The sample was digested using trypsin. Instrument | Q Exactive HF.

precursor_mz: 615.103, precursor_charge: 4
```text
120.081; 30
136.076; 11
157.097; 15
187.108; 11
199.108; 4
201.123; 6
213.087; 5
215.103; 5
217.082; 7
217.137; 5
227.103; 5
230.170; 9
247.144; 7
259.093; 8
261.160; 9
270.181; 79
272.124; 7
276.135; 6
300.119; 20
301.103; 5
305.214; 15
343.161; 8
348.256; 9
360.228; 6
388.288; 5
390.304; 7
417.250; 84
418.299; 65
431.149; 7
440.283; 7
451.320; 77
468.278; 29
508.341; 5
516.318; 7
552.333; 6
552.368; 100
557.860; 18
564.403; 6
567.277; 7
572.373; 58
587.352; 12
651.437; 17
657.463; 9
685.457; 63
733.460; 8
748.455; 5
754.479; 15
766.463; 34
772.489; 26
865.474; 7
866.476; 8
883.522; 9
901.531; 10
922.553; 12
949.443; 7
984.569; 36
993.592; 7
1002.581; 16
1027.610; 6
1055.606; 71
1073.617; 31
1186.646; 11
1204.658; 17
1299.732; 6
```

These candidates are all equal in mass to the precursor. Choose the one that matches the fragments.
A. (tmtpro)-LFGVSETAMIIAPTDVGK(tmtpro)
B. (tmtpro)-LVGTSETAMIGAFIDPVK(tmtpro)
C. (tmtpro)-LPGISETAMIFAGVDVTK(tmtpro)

C, namely (tmtpro)-LPGISETAMIFAGVDVTK(tmtpro). Counting the matched b and y ions gives 3 for A, 2 for B and 14 for C.

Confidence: high, 99%
Fragment assignments:
m/z 552.37: y2
m/z 451.32: y1
m/z 1055.61: b8-H2O
m/z 418.30: b1
m/z 685.46: b4
m/z 572.37: b3
m/z 984.57: b7-H2O
m/z 766.46: y4
m/z 1073.62: b8
m/z 120.08: imm. F
m/z 772.49: b5
m/z 1204.66: b9
m/z 651.44: y3
m/z 1002.58: b7
m/z 754.48: b5-H2O
m/z 157.10: internal GV
m/z 305.21: tag ion
m/z 922.55: y6
m/z 187.11: internal VD-CO
m/z 1186.65: b9-H2O
m/z 901.53: b6
m/z 261.16: internal IF
m/z 883.52: b6-H2O
m/z 657.46: a4
m/z 343.16: internal AGVD
m/z 217.08: internal SE
m/z 272.12: internal GVD
m/z 390.30: a1
m/z 993.59: y7
m/z 276.14: internal FAG
m/z 201.12: internal IS
m/z 1299.73: b10-H2O
m/z 215.10: internal VD
m/z 748.46: y4-H2O